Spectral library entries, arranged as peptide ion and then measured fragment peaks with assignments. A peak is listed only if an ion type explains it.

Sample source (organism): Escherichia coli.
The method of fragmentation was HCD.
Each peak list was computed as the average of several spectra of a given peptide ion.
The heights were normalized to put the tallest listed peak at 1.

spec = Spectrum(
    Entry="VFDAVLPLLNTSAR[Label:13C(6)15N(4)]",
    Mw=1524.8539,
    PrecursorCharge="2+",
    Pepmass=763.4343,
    peaks=[(120.081,1.000,"imm(F)"),(185.127,0.308,"y1+"),(219.149,0.223,"a2+"),(247.144,0.130,"b2+"),(256.164,0.085,"y2+"),(286.139,0.204,"int DAV"),(334.139,0.258,"int FDA"),(362.170,0.303,"b3+"),(433.207,0.133,"b4+"),(881.507,0.646,"y8+"),(994.590,0.224,"y9+")]
)
Est. probability: 0.99

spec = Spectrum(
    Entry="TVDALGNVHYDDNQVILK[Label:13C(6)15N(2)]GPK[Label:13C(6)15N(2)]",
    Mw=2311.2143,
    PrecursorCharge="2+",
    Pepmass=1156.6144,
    peaks=[(101.071,0.130,"imm(Q)"),(110.071,1.000,"imm(H)"),(136.075,0.208,"imm(Y)"),(137.116,0.657,"y1-H2O+"),(155.126,0.159,"y1+"),(173.128,0.451,"a2+"),(201.123,0.235,"b2+"),(252.179,0.316,"y2+"),(285.155,0.148,"int LGN"),(286.139,0.095,"int VDA"),(309.200,0.667,"y3+"),(316.149,0.442,"b3+"),(358.134,0.091,"int DNQ"),(387.186,0.291,"b4+"),(445.308,0.339,"y4+"),(482.259,0.104,"b5-H2O+"),(558.393,0.252,"y5+"),(671.474,0.142,"y6+"),(770.400,0.089,"b8+"),(770.542,0.100,"y7+")]
)
Est. probability: 0.99

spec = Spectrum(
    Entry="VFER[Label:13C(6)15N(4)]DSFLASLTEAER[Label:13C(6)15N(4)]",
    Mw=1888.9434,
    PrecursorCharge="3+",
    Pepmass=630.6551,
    peaks=[(102.055,0.155,"imm(E)"),(120.081,1.000,"imm(F)"),(185.127,0.554,"y1+"),(219.149,0.089,"a2+"),(385.206,0.252,"y3+"),(514.248,0.176,"y4+"),(615.296,0.489,"y5+"),(716.355,0.079,"a6+"),(728.380,0.099,"y6+"),(744.352,0.154,"b6+"),(815.411,0.277,"y7+"),(863.426,0.358,"a7+"),(886.448,0.182,"y8+"),(891.421,0.317,"b7+"),(976.508,0.154,"a8+"),(1004.505,0.115,"b8+"),(1144.559,0.079,"b10-H2O+")]
)
Est. probability: 0.99